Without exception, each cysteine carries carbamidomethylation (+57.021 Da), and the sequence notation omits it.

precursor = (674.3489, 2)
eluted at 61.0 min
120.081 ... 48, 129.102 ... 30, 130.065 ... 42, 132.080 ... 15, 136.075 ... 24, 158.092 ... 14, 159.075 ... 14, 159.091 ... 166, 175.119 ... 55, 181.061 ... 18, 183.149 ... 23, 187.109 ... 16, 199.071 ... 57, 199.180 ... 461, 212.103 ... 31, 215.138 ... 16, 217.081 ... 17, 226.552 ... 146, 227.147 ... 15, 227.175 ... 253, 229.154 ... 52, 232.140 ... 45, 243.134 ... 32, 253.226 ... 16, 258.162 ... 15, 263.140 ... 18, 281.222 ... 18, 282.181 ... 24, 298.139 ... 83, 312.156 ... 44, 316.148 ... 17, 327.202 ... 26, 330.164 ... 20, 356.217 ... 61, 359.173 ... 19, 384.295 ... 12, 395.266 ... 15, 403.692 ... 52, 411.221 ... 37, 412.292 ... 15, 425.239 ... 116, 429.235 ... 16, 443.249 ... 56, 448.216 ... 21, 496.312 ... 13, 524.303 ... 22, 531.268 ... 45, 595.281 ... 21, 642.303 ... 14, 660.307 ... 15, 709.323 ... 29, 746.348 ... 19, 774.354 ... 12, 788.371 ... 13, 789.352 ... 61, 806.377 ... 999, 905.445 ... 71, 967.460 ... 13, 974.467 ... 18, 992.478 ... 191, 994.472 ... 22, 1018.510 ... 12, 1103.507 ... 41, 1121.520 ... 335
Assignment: LIESVPNFSEGR
Reliability: 0.99
Also possible: n/a
Molecular formula: C59H94N16O20
Calculated mass: 1346.6830 Da
Error: +0.2 ppm
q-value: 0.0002
Organism: Fervidobacterium changbaicum
Peak labels:
806.38	y7
199.18	a2
1121.52	y10
227.18	b2
992.48	y9
425.24	b4-H2O
298.14	internal ESV-H2O
905.45	y8
789.35	y7-NH3
356.22	b3
199.07	internal ES-H2O
443.25	b4
175.12	y1
403.69	y7++
120.08	imm(F)
232.14	y2
312.16	internal IES-H2O
1103.51	y10-H2O
243.13	internal IE
212.10	internal PN
709.32	y6
524.30	b5-H2O
448.22	y4
595.28	y5
330.16	internal IES
359.17	internal PNF
974.47	y9-H2O
316.15	internal ESV
217.08	internal ES
215.14	internal IE-CO
187.11	internal SV
429.24	internal IESV
158.09	y1-NH3
788.37	y7-H2O

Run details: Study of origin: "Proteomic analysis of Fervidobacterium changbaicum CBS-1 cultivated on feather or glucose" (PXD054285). Organism(s): Fervidobacterium changbaicum. Comparative shotgun proteomics of the thermophilic bacterium Fervidobacterium changbaicum CBS-1 grown anaerobically on chicken feather or glucose as sole carbon source. Cellular proteome and exoproteome were analysed to find enzymes involved in feather keratin degradation. Experimental condition: strain: CBS-1; genome: CP026721. For digestion, trypsin was used. Which instrument? Orbitrap Exploris 480.